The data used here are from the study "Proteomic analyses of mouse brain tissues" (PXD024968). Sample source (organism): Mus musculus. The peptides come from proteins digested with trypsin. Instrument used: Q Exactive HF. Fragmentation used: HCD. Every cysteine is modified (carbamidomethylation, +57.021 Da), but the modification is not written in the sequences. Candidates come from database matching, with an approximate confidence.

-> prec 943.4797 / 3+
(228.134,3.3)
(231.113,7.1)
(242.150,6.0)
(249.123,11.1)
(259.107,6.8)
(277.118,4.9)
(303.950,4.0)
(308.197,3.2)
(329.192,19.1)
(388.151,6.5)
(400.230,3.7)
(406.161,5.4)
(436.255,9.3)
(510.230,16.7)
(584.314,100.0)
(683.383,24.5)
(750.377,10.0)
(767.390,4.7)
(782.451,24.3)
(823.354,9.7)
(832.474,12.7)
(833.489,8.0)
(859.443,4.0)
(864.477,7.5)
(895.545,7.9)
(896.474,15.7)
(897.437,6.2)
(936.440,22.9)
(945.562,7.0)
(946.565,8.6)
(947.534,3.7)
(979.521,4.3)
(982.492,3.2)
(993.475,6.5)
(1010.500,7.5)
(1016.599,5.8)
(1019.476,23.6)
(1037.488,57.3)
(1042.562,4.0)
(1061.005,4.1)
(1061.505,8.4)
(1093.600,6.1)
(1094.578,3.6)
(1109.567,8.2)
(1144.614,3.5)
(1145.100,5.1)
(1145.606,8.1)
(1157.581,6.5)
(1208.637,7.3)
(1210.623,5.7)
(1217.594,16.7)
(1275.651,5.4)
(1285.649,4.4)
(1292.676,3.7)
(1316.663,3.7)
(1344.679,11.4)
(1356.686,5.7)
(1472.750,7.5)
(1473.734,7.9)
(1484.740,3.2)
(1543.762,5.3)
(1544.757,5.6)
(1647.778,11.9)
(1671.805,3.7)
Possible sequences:
- HGLSDPSEITPPIQAQDM(+15.99)IVVPSAPGR | very high
PTMs: oxidation on M18
Elemental formula: C122H198N34O41S
Calculated monoisotopic mass: 2827.4174 Da
Mass error: -0.1 ppm
Share of listed intensity explained: 65%
Cleavages seen: 16 of 26
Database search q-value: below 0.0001
Assigned peaks:
329.192 → y_3
400.230 → y_4
584.314 → y_6
683.383 → y_7
782.451 → y_8
895.545 → y_9
1042.562 → y_10
1157.581 → y_11
1285.649 → y_12
1356.686 → y_13
1484.740 → y_14
896.474 → y_17^2
1217.594 → y_23^2
510.230 → b_5
823.354 → b_8
936.440 → b_9
1037.488 → b_10
1344.679 → b_13
1472.750 → b_14
1543.762 → b_15
1671.805 → b_16
1093.600 → y_11-CH4SO
864.477 → y_17-CH4SO^2
1019.476 → b_10-H2O
242.150 → internal IQ
308.197 → internal PPI
436.255 → internal PPIQ
1544.757 → b_15 M+1